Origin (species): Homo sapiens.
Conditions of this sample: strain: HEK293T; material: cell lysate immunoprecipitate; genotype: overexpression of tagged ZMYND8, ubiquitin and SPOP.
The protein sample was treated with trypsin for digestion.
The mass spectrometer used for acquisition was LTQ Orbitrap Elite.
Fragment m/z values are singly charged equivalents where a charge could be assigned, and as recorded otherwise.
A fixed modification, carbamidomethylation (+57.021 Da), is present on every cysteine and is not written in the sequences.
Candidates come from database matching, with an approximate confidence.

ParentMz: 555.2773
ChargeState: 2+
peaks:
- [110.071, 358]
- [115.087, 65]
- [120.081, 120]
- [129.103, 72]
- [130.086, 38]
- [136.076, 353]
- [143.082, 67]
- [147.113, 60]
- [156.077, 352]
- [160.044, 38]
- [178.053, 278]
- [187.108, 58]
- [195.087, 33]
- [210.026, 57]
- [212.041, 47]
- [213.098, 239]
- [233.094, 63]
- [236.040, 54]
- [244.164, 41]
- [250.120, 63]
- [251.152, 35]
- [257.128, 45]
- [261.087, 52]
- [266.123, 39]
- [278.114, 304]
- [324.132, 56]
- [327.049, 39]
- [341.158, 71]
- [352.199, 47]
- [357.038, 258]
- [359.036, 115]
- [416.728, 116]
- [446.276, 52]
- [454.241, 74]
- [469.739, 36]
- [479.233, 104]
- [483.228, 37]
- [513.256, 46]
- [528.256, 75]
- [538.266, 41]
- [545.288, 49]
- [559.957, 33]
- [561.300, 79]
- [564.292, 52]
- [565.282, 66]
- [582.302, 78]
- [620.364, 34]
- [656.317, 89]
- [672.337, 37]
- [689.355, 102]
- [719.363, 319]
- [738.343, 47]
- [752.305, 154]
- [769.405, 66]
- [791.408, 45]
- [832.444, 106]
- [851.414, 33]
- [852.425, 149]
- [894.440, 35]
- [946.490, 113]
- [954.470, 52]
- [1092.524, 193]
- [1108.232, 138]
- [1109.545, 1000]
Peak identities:
156.077 → y1 +H
213.098 → y2 +G
341.158 → y3 +Q
454.241 → y4 +I
582.302 → y5 +Q
719.363 → y6 +H
832.444 → y7 +L
416.728 → y7(2+)
946.490 → y8 +N
278.114 → b2 +YN
528.256 → b4 +LH
656.317 → b5 +Q
769.405 → b6 +I
954.470 → b8 +QG
195.087 → y2-18
324.132 → y3-17
565.282 → y5-17
261.087 → b2-17
250.120 → a2
1109.545 → precursor
251.152 → internal-LH
110.071 → H immonium
136.076 → Y immonium
Candidate: YNLHQIQGH - almost certain
Modified residues: none
Precursor error: -1.2 ppm
Intensity explained: 57%
Cleavages seen: 8 of 8
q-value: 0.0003
Protein's organism: Homo sapiens
Measured neutral mass: 1108.540 Da